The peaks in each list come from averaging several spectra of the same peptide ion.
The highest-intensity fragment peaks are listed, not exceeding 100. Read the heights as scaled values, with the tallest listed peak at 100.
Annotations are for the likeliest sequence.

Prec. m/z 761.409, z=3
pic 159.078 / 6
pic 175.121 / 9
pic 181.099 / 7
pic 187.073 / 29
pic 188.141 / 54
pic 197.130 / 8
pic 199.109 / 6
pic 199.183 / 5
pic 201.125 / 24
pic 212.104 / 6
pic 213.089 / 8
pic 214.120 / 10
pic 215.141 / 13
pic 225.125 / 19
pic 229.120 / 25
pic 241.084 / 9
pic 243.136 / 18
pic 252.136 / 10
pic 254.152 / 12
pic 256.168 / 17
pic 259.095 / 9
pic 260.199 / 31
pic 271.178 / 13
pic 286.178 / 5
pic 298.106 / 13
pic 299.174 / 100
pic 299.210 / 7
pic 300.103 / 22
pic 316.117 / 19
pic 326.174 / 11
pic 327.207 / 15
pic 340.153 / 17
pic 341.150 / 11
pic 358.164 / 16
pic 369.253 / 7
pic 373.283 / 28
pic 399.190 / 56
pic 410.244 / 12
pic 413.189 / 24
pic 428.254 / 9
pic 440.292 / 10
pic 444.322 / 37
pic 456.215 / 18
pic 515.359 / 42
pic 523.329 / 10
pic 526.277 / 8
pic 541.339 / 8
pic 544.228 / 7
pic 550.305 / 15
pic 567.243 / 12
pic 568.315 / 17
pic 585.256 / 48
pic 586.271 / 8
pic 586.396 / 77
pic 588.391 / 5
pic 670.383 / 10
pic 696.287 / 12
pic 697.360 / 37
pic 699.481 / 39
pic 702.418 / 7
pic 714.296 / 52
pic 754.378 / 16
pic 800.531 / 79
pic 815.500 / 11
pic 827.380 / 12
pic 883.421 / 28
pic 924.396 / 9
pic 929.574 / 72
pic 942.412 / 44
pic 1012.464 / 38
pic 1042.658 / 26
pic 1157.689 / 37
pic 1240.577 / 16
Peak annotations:
- 260.199: y2
- 373.283: y3
- 444.322: y4
- 515.359: y5
- 586.396: y6
- 699.481: y7
- 800.531: y8
- 929.574: y9
- 1042.658: y10
- 1157.689: y11
- 299.174: b2
- 568.315: b5
- 697.360: b6
- 754.378: b7
- 883.421: b8
- 1012.464: b9
- 1240.577: b11
- 550.305: b5-H2O
- 271.178: a2
- 159.078: EG-CO internal
- 181.099: PT-H2O internal
- 187.073: EG internal
- 197.130: TL-H2O internal
- 199.109: PT internal
- 201.125: LD-CO internal
- 214.120: AAA internal
- 215.141: TL internal
- 225.125: EL-H2O internal
- 229.120: LD internal
- 241.084: EE-H2O internal
- 243.136: EL internal
- 256.168: LAA internal
- 259.095: EE internal
- 286.178: TLA internal
- 298.106: EGE-H2O internal
- 316.117: EGE internal
- 327.207: LAAA internal
- 340.153: ELD-H2O internal
- 358.164: ELD internal
- 369.253: AALL internal
- 399.190: PTAE internal
- 456.215: PTAEG internal
- 585.256: PTAEGE internal
Peptide candidates:
  (+57.02)-IQPTAEGEELDLETLAAALLK 0.99
Modifications: carbamidomethylation on the N-terminus
Chemical formula: C100H168N24O36
Calculated mass: 2281.2053 Da
Intensity explained: 73%
Protein: ATP-dependent RNA helicase DeaD (deaD, P0A9P6)
Residues: 410-430
Species: Escherichia coli
Order not fixed by the main ion series: I1-Q2, P3-A5, L20-K21

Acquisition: Derived from Escherichia coli. Acquired with HCD fragmentation.